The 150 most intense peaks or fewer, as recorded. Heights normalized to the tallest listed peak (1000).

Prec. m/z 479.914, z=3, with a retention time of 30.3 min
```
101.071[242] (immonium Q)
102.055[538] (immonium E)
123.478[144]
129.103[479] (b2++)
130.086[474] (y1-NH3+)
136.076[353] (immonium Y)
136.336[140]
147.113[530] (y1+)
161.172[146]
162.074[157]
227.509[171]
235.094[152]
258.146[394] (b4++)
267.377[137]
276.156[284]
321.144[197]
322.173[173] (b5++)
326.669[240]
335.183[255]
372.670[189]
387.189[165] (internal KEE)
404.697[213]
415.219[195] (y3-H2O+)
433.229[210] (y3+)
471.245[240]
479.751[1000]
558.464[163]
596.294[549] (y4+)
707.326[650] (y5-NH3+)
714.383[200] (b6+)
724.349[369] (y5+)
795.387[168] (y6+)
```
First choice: KKEEQAQYE(+14.02)E(+14.02)K
Confidence: 0.90
PTMs: methylation on E9 and methylation on E10; Monoisotopic mass: 1436.7147 Da; Intensity explained: 60%; Bond coverage: 7 of 10; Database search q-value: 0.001; Protein: ATP synthase subunit e, mitochondrial (TIM11, P81449); Observed mass: 1436.720 Da

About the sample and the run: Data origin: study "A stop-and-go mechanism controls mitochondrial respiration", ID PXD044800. Organism of origin: Saccharomyces cerevisiae. Conditions of this sample: material: mitochondria. Digest: trypsin. MS used: Orbitrap Exploris 480.